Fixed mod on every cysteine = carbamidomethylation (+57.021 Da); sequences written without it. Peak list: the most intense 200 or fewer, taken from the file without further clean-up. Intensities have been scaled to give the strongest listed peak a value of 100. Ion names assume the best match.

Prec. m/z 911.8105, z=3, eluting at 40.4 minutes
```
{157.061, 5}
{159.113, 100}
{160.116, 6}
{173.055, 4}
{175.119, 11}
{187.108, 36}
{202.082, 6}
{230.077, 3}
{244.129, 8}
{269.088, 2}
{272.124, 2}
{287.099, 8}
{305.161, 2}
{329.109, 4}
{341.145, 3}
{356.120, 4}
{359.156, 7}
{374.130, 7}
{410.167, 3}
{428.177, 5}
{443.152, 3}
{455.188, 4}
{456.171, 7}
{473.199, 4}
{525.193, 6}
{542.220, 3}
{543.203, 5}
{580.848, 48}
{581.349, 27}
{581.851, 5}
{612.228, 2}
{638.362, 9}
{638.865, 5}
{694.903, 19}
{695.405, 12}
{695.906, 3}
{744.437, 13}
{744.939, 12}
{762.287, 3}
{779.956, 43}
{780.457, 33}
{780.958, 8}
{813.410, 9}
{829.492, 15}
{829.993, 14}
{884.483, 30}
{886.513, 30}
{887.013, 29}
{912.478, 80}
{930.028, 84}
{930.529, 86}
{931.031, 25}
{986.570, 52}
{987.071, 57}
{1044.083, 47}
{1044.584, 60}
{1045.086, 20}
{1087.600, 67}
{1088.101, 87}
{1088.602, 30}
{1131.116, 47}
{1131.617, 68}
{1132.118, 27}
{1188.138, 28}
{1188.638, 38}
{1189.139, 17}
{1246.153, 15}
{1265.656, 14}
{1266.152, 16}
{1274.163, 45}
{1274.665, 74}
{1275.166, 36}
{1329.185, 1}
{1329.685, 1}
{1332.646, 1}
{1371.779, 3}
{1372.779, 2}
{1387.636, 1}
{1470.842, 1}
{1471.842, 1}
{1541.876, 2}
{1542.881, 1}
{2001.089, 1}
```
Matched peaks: 175.119 -> y1 +R; 580.848 -> y10^2; 638.362 -> y11^2 +D; 694.903 -> y12^2 +I; 744.437 -> y13^2 +V; 779.956 -> y14^2 +A; 829.492 -> y15^2 +V; 886.513 -> y16^2 +N; 930.028 -> y17^2 +S; 986.570 -> y18^2 +L; 1044.083 -> y19^2 +D; 1087.600 -> y20^2 +S; 1131.116 -> y21^2 +S; 1188.138 -> y22^2 +N; 1274.163 -> y24^2 +GD; 187.108 -> b2 +SV; 244.129 -> b3 +G; 359.156 -> b4 +D; 473.199 -> b5 +N; 762.287 -> b8 +SSD; 305.161 -> y2-NH3; 1371.779 -> y12-NH3; 1470.842 -> y13-NH3; 1541.876 -> y14-NH3; 1265.656 -> y24-NH3^2; 341.145 -> b4-H2O; 455.188 -> b5-H2O; 456.171 -> b5-NH3; 542.220 -> b6-H2O; 543.203 -> b6-NH3; 159.113 -> a2; 173.055 -> internal GD; 202.082 -> internal NS; 230.077 -> internal DN; 272.124 -> internal VGD; 287.099 -> internal GDN; 374.130 -> internal GDNS; 160.116 -> a2 13C; 581.349 -> y10^2 13C; 581.851 -> y10^2 13C2; 638.865 -> y11^2 13C; 695.405 -> y12^2 13C; 695.906 -> y12^2 13C2; 744.939 -> y13^2 13C; 780.457 -> y14^2 13C; 780.958 -> y14^2 13C2; 829.993 -> y15^2 13C; 887.013 -> y16^2 13C; 930.529 -> y17^2 13C; 931.031 -> y17^2 13C2; 987.071 -> y18^2 13C; 1044.584 -> y19^2 13C; 1045.086 -> y19^2 13C2; 1088.101 -> y20^2 13C; 1088.602 -> y20^2 13C2; 1131.617 -> y21^2 13C; 1132.118 -> y21^2 13C2; 1188.638 -> y22^2 13C; 1189.139 -> y22^2 13C2; 1266.152 -> y24-NH3^2 13C; 1274.665 -> y24^2 13C; 1275.166 -> y24^2 13C2; 1372.779 -> y12-NH3 13C; 1471.842 -> y13-NH3 13C; 1542.881 -> y14-NH3 13C
Proposed sequence: SVGDNSSDLSNVAVIDGNRVLVTVFR
Assignment confidence: 99%
Modifications: none | Elemental formula: C116H193N35O41 | Matched intensity: 90% | Bonds covered: 16 of 25 | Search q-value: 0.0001 | Protein: Elongator complex protein 1 (ELP1, O95163) | Protein's organism: Homo sapiens | Measured neutral mass: 2732.410 Da

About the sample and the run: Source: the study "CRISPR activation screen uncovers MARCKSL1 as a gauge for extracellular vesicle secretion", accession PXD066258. Species of origin: Homo sapiens. Proteins were proteolysed with trypsin. Precursors were fragmented using HCD.